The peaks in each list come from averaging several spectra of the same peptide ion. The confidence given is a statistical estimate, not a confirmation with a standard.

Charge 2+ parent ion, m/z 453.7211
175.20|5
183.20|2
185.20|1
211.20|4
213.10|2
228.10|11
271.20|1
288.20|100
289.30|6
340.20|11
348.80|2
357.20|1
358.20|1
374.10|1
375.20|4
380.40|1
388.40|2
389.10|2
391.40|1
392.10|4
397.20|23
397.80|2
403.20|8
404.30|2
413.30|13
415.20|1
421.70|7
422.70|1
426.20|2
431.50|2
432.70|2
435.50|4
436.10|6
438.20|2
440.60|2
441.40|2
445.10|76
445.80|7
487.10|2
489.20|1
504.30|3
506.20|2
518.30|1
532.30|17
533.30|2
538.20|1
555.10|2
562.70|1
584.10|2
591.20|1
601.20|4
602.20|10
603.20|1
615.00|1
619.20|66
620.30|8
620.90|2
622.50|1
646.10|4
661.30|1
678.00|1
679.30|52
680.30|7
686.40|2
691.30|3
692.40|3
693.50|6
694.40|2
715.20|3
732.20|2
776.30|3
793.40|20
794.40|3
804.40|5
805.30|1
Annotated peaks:
175.20  y1
288.20  y2
403.20  y3
532.30  y4
679.30  y5
340.20  y5^2+
793.40  y6
397.20  y6^2+
228.10  b2
375.20  b3
504.30  b4
619.20  b5
732.20  b6
776.30  y6-17
211.20  b2-17
487.10  b4-17
601.20  b5-18
602.20  b5-17
715.20  b6-17
445.10  precursor-18^2+
404.30  y3 M+1
533.30  y4 M+1
603.20  b5-17 M+1
620.30  b5 M+1
680.30  y5 M+1
794.40  y6 M+1
Ranked matches:
1. INM(ox)EDLR (confidence 99%)
Modifications: oxidation on M3
Backbone bonds with an ion: 6 of 6

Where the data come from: This one is from Rattus norvegicus. Method used for fragmentation: CID. The fragment scans are low resolution (about ±0.5 m/z).